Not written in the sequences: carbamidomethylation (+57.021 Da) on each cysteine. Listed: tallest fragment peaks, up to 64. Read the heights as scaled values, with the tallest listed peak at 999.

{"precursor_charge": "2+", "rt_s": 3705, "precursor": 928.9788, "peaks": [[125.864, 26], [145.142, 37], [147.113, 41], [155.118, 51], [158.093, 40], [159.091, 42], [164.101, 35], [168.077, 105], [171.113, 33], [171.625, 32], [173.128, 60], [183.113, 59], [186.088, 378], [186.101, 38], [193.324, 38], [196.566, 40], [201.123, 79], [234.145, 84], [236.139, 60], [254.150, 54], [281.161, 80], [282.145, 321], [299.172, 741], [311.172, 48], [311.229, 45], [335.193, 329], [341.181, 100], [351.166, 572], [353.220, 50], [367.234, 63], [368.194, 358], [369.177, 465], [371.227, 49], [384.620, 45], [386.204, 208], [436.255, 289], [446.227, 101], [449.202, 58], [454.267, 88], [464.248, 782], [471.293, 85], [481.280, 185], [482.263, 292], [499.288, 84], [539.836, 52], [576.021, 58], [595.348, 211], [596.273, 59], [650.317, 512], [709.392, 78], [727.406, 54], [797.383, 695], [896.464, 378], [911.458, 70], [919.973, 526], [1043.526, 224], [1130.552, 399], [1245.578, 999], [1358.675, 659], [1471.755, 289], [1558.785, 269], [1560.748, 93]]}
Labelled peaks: y10 = 1245.578, b3 = 299.172, y6 = 797.383, y11 = 1358.675, parent-H2O^2 = 919.973, y5 = 650.317, b4-NH3 = 369.177, y9 = 1130.552, y7 = 896.464, b2 = 186.088, b4-H2O = 368.194, y3 = 335.193, b3-NH3 = 282.145, b5-NH3 = 482.263, y12 = 1471.755, y13 = 1558.785, y8 = 1043.526, b6-NH3 = 595.348, b4 = 386.204, b5-H2O = 481.280, b2-H2O = 168.077, y4-H2O = 446.227, a5 = 471.293, y2 = 234.145, b5 = 499.288, b3-H2O = 281.161, LS internal = 201.123, b7-H2O = 709.392, LS-CO internal = 173.128, LS-H2O internal = 183.113, DSFV internal = 449.202, b7 = 727.406, W immonium = 159.091, y1 = 147.113, a2 = 158.093, GL internal = 171.113
Putative peptide: QGLSLIDSFVFWETSK
Probability correct: 0.99
Formula: C87H129N19O26
Backbone bonds with an ion: 13 of 15
Source protein: Raftlin-2 (RFTN2, Q52LD8)
Residues: 294-309
Organism: Homo sapiens

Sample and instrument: The sample was prepared from Homo sapiens. Protease: trypsin. These are HCD spectra.